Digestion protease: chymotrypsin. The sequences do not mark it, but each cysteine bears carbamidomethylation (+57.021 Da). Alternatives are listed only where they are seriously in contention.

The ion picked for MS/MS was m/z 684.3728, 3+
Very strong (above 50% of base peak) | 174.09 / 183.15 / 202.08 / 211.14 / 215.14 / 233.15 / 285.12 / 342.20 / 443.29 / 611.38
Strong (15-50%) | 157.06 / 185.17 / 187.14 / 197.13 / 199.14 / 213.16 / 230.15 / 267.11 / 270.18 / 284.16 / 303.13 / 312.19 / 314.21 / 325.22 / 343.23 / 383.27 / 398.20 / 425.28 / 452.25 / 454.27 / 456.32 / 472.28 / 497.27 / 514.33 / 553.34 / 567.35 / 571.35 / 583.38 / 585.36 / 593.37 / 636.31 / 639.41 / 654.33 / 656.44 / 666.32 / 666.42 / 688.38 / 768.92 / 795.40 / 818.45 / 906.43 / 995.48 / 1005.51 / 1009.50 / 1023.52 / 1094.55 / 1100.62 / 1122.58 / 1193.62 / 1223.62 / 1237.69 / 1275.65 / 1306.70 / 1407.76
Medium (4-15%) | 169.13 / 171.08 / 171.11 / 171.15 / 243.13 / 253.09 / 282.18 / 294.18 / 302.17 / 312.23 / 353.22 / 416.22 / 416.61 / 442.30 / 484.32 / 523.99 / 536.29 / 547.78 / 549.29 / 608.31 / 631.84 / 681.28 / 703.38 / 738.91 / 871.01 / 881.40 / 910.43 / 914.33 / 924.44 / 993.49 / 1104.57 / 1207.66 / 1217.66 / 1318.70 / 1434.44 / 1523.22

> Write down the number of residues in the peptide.
19 residues long.

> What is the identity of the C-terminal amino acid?
L/I = leucine or isoleucine.

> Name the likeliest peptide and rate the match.
NSTLVVAEHDETKLAPITL (0.99)

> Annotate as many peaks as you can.
174.09 [a2]; 202.08 [b2]; 215.14 [y2-18]; 233.15 [y2]; 270.18 [int VVA]; 282.18 [int LAP]; 284.16 [int STL-18]; 285.12 [b3-18]; 294.18 [int PIT-18]; 302.17 [int STL]; 303.13 [b3]; 312.19 [int PIT]; 312.23 [int LVV]; 314.21 [int TLV]; 325.22 [int TKL-18]; 343.23 [int TKL]; 383.27 [int LVVA]; 398.20 [b4-18]; 416.22 [b4]; 425.28 [y4-18]; 443.29 [y4]; 472.28 [int ETKL]; 497.27 [b5-18]; 514.33 [y5]; 768.92 [y14^2+]; 818.45 [y15^2+]; 1100.62 [y10]; 1237.69 [y11]

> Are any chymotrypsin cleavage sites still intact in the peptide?
Missed sites: 2, after L4 and L14.

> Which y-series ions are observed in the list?
y2, y4, y5, y10, y11, y14 and y15.

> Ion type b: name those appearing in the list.
b2, b3 and b4.